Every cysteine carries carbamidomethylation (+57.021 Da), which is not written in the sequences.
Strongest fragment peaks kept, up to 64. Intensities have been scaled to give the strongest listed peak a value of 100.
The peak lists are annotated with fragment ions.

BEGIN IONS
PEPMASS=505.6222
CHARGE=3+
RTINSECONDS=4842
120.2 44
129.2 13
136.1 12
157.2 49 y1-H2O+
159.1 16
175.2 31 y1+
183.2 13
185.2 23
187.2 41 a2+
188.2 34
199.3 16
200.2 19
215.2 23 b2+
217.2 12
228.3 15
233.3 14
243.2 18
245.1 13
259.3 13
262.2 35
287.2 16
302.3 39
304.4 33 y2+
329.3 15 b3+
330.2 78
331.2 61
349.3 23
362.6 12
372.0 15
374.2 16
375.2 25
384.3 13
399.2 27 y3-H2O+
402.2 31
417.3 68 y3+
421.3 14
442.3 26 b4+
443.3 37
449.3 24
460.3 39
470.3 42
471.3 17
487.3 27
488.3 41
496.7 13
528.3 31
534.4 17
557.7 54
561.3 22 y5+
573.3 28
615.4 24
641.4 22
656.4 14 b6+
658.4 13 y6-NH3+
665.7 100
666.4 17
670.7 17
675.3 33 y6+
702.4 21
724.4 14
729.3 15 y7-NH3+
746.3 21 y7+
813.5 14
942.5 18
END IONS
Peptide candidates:
- TINLLTLANGSIER (99%)
Modified residues: none | Theoretical neutral mass: 1513.8464 Da | Intensity explained: 25% | Backbone bonds with an ion: 10 of 13 | Protein's organism: Salmonella phage | Order taken from the database: T1-I2, L5-T6, G10-S11

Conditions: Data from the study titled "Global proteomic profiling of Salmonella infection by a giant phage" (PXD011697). The sample was taken from Salmonella phage SPN3US. Recorded for this sample: material: cells; medium: M9CA medium with glucose. The digest was prepared with trypsin. Spectra from Orbitrap Fusion Lumos. Fragments were measured at unit resolution, so match them within 0.5 m/z.